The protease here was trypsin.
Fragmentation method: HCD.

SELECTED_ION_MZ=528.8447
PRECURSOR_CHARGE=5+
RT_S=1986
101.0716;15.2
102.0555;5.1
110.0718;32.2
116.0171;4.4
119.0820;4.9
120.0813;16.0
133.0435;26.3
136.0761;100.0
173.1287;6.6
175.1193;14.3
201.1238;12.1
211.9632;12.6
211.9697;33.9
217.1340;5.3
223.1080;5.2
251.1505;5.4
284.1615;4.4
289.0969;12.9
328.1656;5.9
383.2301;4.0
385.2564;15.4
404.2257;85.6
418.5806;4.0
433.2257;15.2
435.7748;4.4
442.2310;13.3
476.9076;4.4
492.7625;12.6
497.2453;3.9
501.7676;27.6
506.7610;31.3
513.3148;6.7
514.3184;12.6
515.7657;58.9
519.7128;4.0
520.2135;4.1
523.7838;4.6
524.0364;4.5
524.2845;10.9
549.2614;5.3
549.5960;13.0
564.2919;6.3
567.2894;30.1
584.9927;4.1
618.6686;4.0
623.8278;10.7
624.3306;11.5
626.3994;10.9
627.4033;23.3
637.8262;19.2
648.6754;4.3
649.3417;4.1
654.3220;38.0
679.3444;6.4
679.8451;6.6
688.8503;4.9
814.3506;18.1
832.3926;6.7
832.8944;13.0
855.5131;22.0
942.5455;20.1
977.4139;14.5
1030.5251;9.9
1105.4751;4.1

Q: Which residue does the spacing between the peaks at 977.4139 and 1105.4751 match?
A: The two peaks differ by 128.0612; this matches glutamine (Q), residue mass 128.0586.

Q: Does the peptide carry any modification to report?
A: Yes, it bears carbamidomethylation on C13 and carbamidomethylation on C16.

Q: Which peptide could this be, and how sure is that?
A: HLHIHSGTFPFTC(cam)QYC(cam)SYGATR (very high)

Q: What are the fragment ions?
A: 101.0716 Q immonium, 110.0718 H immonium, 120.0813 F immonium, 133.0435 C(cam) immonium, 136.0761 Y immonium, 175.1193 y1, 251.1505 b2, 289.0969 internal C(cam)Q, 404.2257 y4, 433.2257 b8-H2O^2, 442.2310 b8^2, 506.7610 b9-H2O^2, 515.7657 b9^2, 564.2919 b10^2, 567.2894 y5, 637.8262 b11^2, 654.3220 y6, 679.3444 b12-H2O^2, 679.8451 b12-H2O^2 13C, 814.3506 y7, 832.3926 b14^2, 832.8944 b14^2 13C, 977.4139 y8, 1030.5251 b9, 1105.4751 y9

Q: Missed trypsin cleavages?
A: No missed cleavages.

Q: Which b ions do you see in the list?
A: b2, b8, b9, b10, b11 and b14.

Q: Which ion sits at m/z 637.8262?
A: The ion b11^2 accounts for m/z 637.8262: the first 11 residues (HLHIHSGTFPF), charge 2+.

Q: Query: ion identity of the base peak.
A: The peak at m/z 136.0761 is Y immonium: the immonium ion of tyrosine.